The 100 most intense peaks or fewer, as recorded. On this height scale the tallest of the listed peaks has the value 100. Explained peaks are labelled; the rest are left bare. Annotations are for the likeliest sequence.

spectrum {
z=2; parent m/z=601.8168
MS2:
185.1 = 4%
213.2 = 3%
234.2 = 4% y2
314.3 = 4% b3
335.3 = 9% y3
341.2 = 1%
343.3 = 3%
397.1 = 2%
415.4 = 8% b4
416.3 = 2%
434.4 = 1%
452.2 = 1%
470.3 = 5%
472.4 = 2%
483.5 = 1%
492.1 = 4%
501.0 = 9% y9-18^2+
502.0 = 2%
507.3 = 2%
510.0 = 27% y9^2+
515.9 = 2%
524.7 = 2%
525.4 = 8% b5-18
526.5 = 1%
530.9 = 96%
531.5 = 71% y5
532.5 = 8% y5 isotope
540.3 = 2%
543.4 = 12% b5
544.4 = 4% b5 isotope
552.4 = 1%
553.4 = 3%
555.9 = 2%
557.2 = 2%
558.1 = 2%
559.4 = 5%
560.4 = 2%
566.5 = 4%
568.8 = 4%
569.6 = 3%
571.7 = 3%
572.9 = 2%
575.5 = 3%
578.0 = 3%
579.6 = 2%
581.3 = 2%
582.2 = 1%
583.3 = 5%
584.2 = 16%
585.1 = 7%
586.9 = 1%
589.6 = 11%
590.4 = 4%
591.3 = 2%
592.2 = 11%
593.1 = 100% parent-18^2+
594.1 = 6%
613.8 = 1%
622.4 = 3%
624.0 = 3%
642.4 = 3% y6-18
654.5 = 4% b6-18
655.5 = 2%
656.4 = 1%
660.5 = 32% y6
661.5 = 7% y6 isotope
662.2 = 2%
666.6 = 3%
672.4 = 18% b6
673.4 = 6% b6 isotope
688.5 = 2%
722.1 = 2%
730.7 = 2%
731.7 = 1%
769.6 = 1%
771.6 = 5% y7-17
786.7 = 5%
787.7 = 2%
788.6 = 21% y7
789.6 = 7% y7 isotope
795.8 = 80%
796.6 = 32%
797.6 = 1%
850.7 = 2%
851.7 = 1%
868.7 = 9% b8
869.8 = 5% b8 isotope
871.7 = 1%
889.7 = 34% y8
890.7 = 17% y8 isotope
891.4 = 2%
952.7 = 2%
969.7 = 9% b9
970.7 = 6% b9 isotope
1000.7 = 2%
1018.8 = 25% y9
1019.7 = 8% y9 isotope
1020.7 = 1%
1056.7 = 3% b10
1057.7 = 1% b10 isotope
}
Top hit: ALETQEPVTSK
Match probability: 0.99
PTMs: none | Calculated monoisotopic mass: 1201.6190 Da | Bond coverage: 8 of 10 | Protein match: Uncharacterized protein (SELMODRAFT_443333, D8S0I6)

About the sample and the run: The sample originates from Selaginella moellendorffii. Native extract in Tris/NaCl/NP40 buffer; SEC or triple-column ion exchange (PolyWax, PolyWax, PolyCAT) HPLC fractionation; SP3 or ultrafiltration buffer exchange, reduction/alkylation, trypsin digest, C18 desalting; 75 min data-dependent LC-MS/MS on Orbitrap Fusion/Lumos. Sample conditions: run type: fraction series; material: green tissue; extract: native protein extract, size exclusion chromatography; fraction: SEC fraction 03. The sample was digested using trypsin. The measurements were made on Orbitrap Fusion Lumos. Expect fragment mass errors of up to 0.5 m/z.